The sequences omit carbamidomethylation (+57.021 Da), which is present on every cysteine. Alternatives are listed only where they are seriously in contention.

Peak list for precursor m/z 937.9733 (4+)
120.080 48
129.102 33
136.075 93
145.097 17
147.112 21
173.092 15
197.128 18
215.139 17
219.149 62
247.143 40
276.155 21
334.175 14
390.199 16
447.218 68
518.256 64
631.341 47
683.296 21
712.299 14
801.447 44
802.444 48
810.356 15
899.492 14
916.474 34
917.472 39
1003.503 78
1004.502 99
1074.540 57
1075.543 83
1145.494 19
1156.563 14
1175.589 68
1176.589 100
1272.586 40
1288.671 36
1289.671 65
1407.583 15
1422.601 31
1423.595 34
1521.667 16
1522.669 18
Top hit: no reliable match

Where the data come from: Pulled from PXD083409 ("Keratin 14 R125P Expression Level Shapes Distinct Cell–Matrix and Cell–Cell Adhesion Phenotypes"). The analysed material came from Homo sapiens. Conditions of this sample: material: integrin adhesion complexes from keratinocytes; time: 72 h culture; extract: DTBP-crosslinked integrin adhesion complex isolation, in-gel trypsin digestion. Enzymatic digestion was performed using trypsin. Data were collected on Q Exactive HF.